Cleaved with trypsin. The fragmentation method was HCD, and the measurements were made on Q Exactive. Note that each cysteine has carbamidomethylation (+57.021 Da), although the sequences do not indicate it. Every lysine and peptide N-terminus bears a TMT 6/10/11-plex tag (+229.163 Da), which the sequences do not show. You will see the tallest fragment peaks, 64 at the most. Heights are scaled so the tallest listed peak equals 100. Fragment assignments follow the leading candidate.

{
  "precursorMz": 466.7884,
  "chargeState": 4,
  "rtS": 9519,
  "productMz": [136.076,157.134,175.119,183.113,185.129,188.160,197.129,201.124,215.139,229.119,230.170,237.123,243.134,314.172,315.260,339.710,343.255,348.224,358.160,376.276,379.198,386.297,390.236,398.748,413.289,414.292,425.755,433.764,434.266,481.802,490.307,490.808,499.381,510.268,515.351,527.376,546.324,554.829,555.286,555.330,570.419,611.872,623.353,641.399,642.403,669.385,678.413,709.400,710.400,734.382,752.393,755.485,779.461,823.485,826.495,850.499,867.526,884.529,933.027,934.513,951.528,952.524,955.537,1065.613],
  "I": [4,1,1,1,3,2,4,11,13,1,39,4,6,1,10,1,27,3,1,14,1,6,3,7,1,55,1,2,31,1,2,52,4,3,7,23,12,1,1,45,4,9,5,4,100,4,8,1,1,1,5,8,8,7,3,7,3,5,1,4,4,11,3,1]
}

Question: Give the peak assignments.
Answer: 376.276 -> y1 | 348.224 -> y3++ | 398.748 -> y4++ | 867.526 -> y5 | 434.266 -> y5++ | 490.808 -> y6++ | 555.330 -> y7++ | 611.872 -> y8++ | 669.385 -> y9++ | 343.255 -> b1 | 414.292 -> b2 | 527.376 -> b3 | 642.403 -> b4 | 755.485 -> b5 | 884.529 -> b6 | 515.351 -> y2-NH3 | 678.413 -> y3-NH3 | 339.710 -> y3-NH3++ | 779.461 -> y4-NH3 | 390.236 -> y4-NH3++ | 850.499 -> y5-NH3 | 425.755 -> y5-NH3++ | 481.802 -> y6-H2O++ | 546.324 -> y7-H2O++ | 315.260 -> a1 | 386.297 -> a2 | 499.381 -> a3 | 157.134 -> int. AL-CO | 185.129 -> int. AL | 201.124 -> int. LD-CO | 215.139 -> int. IE-CO | 229.119 -> int. LD | 243.134 -> int. IE | 314.172 -> int. EIA | 358.160 -> int. DIE | 136.076 -> Y immonium | 230.170 -> tag ion

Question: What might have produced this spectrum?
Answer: LALDIEIATYRK, probability 99%

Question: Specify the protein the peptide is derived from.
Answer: Keratin, type II cytoskeletal 7 (KRT7, P08729), residues 383 to 394; it is shared, with other genes numbering 4.

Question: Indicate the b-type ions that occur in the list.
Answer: b1, b2, b3, b4, b5 and b6.

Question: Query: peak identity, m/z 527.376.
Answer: m/z 527.376 is labelled b3, which refers to the first 3 residues (LAL), charge 1+.